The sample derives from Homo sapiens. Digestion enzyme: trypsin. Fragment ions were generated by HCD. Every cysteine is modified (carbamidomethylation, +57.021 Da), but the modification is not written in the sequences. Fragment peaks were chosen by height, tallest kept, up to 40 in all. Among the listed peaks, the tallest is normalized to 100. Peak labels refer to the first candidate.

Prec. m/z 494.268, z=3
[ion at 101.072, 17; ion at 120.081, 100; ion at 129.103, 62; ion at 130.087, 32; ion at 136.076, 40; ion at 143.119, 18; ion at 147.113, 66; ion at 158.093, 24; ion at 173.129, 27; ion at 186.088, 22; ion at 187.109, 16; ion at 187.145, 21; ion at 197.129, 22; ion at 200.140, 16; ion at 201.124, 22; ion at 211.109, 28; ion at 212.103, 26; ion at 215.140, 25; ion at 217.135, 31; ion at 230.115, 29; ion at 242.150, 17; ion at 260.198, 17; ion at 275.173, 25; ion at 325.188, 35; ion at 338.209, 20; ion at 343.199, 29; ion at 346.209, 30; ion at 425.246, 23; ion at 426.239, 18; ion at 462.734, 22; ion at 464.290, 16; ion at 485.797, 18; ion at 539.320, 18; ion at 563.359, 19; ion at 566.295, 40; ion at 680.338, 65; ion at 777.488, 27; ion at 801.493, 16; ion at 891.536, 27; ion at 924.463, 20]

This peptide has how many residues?
Length: 14 residues.

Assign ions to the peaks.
{"147.11": "y1 +K", "275.17": "y3 +GA", "346.21": "y4 +A", "566.30": "y6 +GY", "680.34": "y7 +N", "924.46": "y9 +PF", "462.73": "y9^2", "215.14": "b2 +IT", "343.20": "b3 +Q", "129.10": "y1-H2O", "130.09": "y1-NH3", "200.14": "y2-H2O", "201.12": "y2-NH3", "197.13": "b2-H2O", "325.19": "b3-H2O", "539.32": "b5-H2O", "187.15": "a2", "212.10": "TQ-H2O internal", "230.12": "TQ internal", "242.15": "QL internal", "101.07": "Imm-Q", "120.08": "Imm-F", "136.08": "Imm-Y"}

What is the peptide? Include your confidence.
ITQLTPFNGYAGAK, probability 0.99

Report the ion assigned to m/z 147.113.
m/z 147.113 is assigned as y1, that is, the last residue (K), charge 1+.